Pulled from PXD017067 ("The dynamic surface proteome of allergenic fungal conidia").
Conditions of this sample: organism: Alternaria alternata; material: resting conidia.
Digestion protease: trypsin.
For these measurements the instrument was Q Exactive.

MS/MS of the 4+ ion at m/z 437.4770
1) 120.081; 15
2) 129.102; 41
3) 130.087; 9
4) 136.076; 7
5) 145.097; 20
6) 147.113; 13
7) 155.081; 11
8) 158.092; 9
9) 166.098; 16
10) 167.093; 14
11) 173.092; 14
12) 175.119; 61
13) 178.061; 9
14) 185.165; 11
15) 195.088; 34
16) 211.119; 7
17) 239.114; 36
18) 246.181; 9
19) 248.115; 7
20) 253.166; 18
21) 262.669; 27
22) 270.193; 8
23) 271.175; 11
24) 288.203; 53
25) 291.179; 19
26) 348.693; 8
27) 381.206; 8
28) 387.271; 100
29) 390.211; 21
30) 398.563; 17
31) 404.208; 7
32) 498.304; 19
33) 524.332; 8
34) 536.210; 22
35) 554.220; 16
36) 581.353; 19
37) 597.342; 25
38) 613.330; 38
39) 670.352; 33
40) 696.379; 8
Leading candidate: HTAEDIRIDDGHVLR (prob. 0.99)
Formula: C73H119N25O25; Theoretical neutral mass: 1745.8809 Da; Share of listed intensity explained: 68%; Bond coverage: 8 of 14; Neutral mass: 1745.879 Da; Termini: one end was not made by the enzyme; Order taken from the database: H1-T2, A3-D5, I6-D9
Identified fragments:
1) 120.081; 15 [?]
2) 129.102; 41 [?]
3) 130.087; 9 [?]
4) 136.076; 7 [?]
5) 145.097; 20 [int TA-CO]
6) 147.113; 13 [?]
7) 155.081; 11 [int TA-H2O]
8) 158.092; 9 [y1-NH3]
9) 166.098; 16 [?]
10) 167.093; 14 [int GH-CO]
11) 173.092; 14 [int TA]
12) 175.119; 61 [y1]
13) 178.061; 9 [?]
14) 185.165; 11 [?]
15) 195.088; 34 [int GH]
16) 211.119; 7 [a2]
17) 239.114; 36 [b2]
18) 246.181; 9 [?]
19) 248.115; 7 [?]
20) 253.166; 18 [?]
21) 262.669; 27 [y4(2+)]
22) 270.193; 8 [y2-H2O]
23) 271.175; 11 [y2-NH3]
24) 288.203; 53 [y2]
25) 291.179; 19 [y5(2+)]
26) 348.693; 8 [y6(2+)]
27) 381.206; 8 [?]
28) 387.271; 100 [y3]
29) 390.211; 21 [?]
30) 398.563; 17 [y10(3+)]
31) 404.208; 7 [?]
32) 498.304; 19 [int DIRI]
33) 524.332; 8 [y4]
34) 536.210; 22 [b5-H2O]
35) 554.220; 16 [b5]
36) 581.353; 19 [y5]
37) 597.342; 25 [y10(2+)]
38) 613.330; 38 [?]
39) 670.352; 33 [?]
40) 696.379; 8 [y6]